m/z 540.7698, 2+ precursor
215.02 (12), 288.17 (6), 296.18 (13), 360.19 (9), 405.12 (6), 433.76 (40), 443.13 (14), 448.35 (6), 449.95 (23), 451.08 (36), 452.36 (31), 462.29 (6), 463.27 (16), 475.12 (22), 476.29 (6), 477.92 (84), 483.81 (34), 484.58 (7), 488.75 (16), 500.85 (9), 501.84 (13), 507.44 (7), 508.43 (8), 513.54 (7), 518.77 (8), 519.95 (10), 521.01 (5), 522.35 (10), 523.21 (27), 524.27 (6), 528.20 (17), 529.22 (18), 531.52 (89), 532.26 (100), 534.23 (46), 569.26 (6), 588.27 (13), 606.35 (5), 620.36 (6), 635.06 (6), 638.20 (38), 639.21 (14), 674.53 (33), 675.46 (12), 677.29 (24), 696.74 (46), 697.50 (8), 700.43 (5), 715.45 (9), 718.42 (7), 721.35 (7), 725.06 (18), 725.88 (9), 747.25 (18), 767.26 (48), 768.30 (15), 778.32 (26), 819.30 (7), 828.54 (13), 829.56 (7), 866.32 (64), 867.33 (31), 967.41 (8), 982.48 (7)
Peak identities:
- 215.02: b2
- 296.18: b3-H2O
- 360.19: y3
- 433.76: y7++
- 443.13: b4
- 475.12: y4
- 476.29: y4 13C
- 531.52: prec-H2O++
- 588.27: b5-H2O
- 606.35: b5
- 620.36: y5-H2O
- 638.20: y5
- 639.21: y5 13C
- 721.35: b6
- 767.26: y6
- 768.30: y6 13C
- 866.32: y7
- 867.33: y7 13C
- 967.41: y8
Leading candidate: LTVEYDNAR
Match confidence: 99%
Modifications: none
Precursor neutral mass: 1079.525 Da
Order not shown by the fragments: N7-R9

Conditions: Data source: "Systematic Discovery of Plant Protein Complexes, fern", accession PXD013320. The sample analysed here came from Ceratopteris richardii. The proteins underwent trypsin digestion. Measured on Orbitrap Fusion. Low-resolution MS/MS; allow 0.5 m/z on fragment masses.